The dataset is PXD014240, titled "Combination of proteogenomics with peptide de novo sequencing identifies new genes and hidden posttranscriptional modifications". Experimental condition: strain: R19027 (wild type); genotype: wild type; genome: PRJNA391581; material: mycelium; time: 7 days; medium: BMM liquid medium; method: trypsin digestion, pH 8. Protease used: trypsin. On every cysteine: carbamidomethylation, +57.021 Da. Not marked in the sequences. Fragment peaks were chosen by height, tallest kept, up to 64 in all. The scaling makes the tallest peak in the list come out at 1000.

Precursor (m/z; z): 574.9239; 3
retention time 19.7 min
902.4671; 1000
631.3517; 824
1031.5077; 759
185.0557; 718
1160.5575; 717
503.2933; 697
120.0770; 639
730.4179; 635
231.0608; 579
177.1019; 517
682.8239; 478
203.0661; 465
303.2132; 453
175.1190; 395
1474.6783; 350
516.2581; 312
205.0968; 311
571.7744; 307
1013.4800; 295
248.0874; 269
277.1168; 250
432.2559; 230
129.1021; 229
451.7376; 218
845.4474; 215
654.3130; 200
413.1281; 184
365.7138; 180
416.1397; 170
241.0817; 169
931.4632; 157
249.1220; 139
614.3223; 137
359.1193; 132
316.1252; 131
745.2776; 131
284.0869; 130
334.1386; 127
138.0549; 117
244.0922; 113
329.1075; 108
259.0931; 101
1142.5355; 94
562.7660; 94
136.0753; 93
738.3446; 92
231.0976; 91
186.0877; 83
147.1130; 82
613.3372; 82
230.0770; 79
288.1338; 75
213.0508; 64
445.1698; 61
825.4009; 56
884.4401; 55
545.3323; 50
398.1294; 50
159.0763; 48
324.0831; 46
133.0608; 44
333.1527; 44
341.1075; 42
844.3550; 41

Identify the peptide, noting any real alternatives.
DDQGFEEGDVQAEKR
Match confidence: 0.99

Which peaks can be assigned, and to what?
y(8)+ 902.4671, y(5)+ 631.3517, y(9)+ 1031.5077, y(10)+ 1160.5575, y(4)+ 503.2933, y(6)+ 730.4179, b(2)+ 231.0608, internal GF-CO 177.1019, y(12)++ 682.8239, a(2)+ 203.0661, y(2)+ 303.2132, y(1)+ 175.1190, y(13)-H2O+ 1474.6783, y(9)++ 516.2581, internal GF 205.0968, y(10)-H2O++ 571.7744, internal FE 277.1168, y(3)+ 432.2559, y(8)++ 451.7376, y(7)+ 845.4474, y(11)++ 654.3130, y(6)++ 365.7138, b(4)+ 416.1397, internal EE-H2O 241.0817, internal FE-CO 249.1220, y(5)-NH3+ 614.3223, b(3)+ 359.1193, internal GFE 334.1386, internal DQ 244.0922, internal EE 259.0931, y(10)-H2O+ 1142.5355, y(13)-NH3++ 738.3446, internal EE-CO 231.0976, internal QG 186.0877, y(5)-H2O+ 613.3372, b(2)-H2O+ 213.0508, b(4)-H2O+ 398.1294, internal QGF 333.1527, b(3)-H2O+ 341.1075

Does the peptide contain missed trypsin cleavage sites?
1, on the C-terminal side of K14.

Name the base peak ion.
Ion y(8)+ is the peak at m/z 902.4671: the last 8 residues (GDVQAEKR), charge 1+.